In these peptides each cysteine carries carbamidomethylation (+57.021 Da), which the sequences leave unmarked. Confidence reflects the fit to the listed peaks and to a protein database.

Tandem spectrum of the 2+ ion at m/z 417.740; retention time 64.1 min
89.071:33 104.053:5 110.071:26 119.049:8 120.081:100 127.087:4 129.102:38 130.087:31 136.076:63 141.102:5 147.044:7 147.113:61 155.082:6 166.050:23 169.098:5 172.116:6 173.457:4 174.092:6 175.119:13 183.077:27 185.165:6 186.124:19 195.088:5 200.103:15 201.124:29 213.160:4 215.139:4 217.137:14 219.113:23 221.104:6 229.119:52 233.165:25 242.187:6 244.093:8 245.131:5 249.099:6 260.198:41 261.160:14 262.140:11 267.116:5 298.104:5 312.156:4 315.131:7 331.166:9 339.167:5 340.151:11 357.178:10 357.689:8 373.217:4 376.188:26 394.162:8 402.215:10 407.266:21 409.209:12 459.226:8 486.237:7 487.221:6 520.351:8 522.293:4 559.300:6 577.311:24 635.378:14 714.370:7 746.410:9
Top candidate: AQDLFIK
Reliability: 99%
Modified residues: none | Chemical formula: C39H63N9O11 | Matched intensity: 42% | Bonds covered: 5 of 6 | Protein's organism: Fusobacterium nucleatum | Neutral mass: 833.465 Da
Fragment annotation:
89.071 33 unassigned
104.053 5 unassigned
110.071 26 unassigned
119.049 8 unassigned
120.081 100 Imm-F
127.087 4 unassigned
129.102 38 y(1)-H2O
130.087 31 y(1)-NH3
136.076 63 unassigned
141.102 5 unassigned
147.044 7 unassigned
147.113 61 y(1)
155.082 6 unassigned
166.050 23 unassigned
169.098 5 unassigned
172.116 6 unassigned
173.457 4 unassigned
174.092 6 unassigned
175.119 13 unassigned
183.077 27 b(2)-NH3
185.165 6 unassigned
186.124 19 unassigned
195.088 5 unassigned
200.103 15 b(2)
201.124 29 unassigned
213.160 4 unassigned
215.139 4 unassigned
217.137 14 unassigned
219.113 23 unassigned
221.104 6 unassigned
229.119 52 unassigned
233.165 25 unassigned
242.187 6 y(2)-H2O
244.093 8 unassigned
245.131 5 unassigned
249.099 6 unassigned
260.198 41 y(2)
261.160 14 unassigned
262.140 11 unassigned
267.116 5 unassigned
298.104 5 b(3)-NH3
312.156 4 unassigned
315.131 7 b(3)
331.166 9 unassigned
339.167 5 unassigned
340.151 11 unassigned
357.178 10 int QDL
357.689 8 unassigned
373.217 4 y(6)-H2O²⁺
376.188 26 int DLF
394.162 8 unassigned
402.215 10 unassigned
407.266 21 y(3)
409.209 12 unassigned
459.226 8 unassigned
486.237 7 unassigned
487.221 6 unassigned
520.351 8 y(4)
522.293 4 unassigned
559.300 6 unassigned
577.311 24 unassigned
635.378 14 y(5)
714.370 7 unassigned
746.410 9 y(6)-NH3

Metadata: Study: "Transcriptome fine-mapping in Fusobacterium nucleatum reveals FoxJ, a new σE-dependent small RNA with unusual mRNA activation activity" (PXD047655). The sample comes from Fusobacterium nucleatum subsp. nucleatum ATCC 23726. Sample details: strain: ATCC 23726; material: cells; genome: NZ_CP028109.1. Proteins were digested with trypsin. Data were collected with HCD fragmentation on Orbitrap Fusion.